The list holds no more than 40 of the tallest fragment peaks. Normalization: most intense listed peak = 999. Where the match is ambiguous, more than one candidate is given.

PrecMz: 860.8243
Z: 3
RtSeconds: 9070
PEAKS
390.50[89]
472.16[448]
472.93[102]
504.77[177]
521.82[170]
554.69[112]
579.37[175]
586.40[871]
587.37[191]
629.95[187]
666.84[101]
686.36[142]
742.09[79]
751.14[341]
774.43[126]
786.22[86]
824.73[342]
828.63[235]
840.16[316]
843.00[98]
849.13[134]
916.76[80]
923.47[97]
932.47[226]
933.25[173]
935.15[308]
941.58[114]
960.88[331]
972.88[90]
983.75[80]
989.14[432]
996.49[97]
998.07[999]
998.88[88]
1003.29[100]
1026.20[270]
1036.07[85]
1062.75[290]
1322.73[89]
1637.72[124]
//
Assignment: LDDLFLESFEITDVK[TMT6plex]PLK[TMT6plex] 0.99
Mods: a TMT 6/10/11-plex tag on K15 and a TMT 6/10/11-plex tag on K18; Formula: C115[13C]8H196N22[15N]2O35; Calculated monoisotopic mass: 2579.4504 Da; Bonds covered: 10 of 17; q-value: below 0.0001; Source protein: RNA-binding protein PNO1 (PNO1, Q9NRX1); Location: 155-172; Taxon: Homo sapiens
Peak labels:
| m/z | ion |
|---|---|
| 586.40 | y3 |
| 521.82 | y5++ |
| 629.95 | y7++ |
| 686.36 | y8++ |
| 751.14 | y9++ |
| 824.73 | y10++ |
| 932.47 | y12++ |
| 989.14 | y13++ |
| 1062.75 | y14++ |
| 1322.73 | b11 |
| 1637.72 | b14 |
| 998.07 | b15++ |
| 742.09 | y9-H2O++ |
| 923.47 | y12-H2O++ |
| 472.16 | y4++ or y2-NH3 |
| 579.37 | y6++ or y11+++ |
| 587.37 | y3 iso1 |

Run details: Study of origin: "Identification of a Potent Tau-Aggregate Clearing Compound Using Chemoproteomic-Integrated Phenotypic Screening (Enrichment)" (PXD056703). Organism(s): Homo sapiens. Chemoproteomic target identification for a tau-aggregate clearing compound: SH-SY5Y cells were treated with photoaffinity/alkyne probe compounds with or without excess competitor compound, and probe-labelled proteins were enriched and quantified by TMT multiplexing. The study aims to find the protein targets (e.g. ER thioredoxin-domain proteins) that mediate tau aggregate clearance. The sample: strain: SH-SY5Y; material: cell lysate; extract: streptavidin enrichment of probe-labelled proteins. The enzyme used for digestion was trypsin. The spectra come from Orbitrap Fusion Lumos, and fragmentation was by CID. Fragments were measured at unit resolution, so match them within 0.5 m/z.